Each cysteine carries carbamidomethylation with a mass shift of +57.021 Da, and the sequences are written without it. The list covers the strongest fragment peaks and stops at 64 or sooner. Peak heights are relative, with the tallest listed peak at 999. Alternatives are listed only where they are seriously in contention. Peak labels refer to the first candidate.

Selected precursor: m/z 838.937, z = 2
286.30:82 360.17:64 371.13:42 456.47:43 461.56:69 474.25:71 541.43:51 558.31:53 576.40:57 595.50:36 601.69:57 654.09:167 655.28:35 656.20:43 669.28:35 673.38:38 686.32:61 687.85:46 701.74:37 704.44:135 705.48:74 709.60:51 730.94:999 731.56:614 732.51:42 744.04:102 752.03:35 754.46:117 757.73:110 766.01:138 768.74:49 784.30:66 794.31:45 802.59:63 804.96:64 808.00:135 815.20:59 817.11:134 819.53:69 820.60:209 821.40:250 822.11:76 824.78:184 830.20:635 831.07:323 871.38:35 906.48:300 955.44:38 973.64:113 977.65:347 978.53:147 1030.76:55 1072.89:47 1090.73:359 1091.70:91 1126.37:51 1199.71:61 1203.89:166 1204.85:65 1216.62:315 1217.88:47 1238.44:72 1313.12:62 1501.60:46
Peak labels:
- 461.56: y4
- 576.40: y5
- 704.44: y6
- 819.53: y7
- 906.48: y8
- 977.65: y9
- 1090.73: y10
- 1203.89: y11
- 730.94: y14^2+
- 474.25: b5
- 973.64: b10
- 1216.62: b12
- 766.01: b15^2+
- 558.31: y5-H2O
- 802.59: y7-NH3
- 286.30: b3-H2O
- 456.47: b5-H2O
- 1199.71: b12-NH3
- 830.20: parent-H2O^2+
- 705.48: y6 M+1
- 978.53: y9 M+1
- 1091.70: y10 M+1
- 1204.85: y11 M+1
Candidate sequences:
  TDSGLIIASDKDNSLK, probability 0.99
Modifications: none | Molecular formula: C70H121N19O28 | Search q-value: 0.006 | Precursor neutral mass: 1675.859 Da

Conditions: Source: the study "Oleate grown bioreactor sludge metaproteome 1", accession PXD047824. Shotgun metaproteomics and 16S rRNA gene sequencing were used to identify pathways and key microorganisms in anaerobic conversion of long-chain fatty acids by bioreactor sludge communities. Communities degrading saturated (stearate) and unsaturated (oleate) fatty acids were compared; this dataset holds gel fractions of the oleate-grown sludge. Proteins separated by SDS-PAGE (NuPAGE Bis-Tris), 12 gel fractions per sample, in-gel trypsin digestion; nanoLC (Ultimate 3000) coupled to LTQ-Orbitrap MS/MS. Recorded for this sample: organism: bioreactor sludge microbial community; material: anaerobic bioreactor sludge; treatment: oleate (C18:1); medium: oleate; extract: SDS-PAGE gel fraction, trypsin digest; method: nanoLC-MS/MS, LTQ-Orbitrap. Digested with trypsin. Note that fragmentation was by CID. Low-resolution MS/MS; allow 0.5 m/z on fragment masses.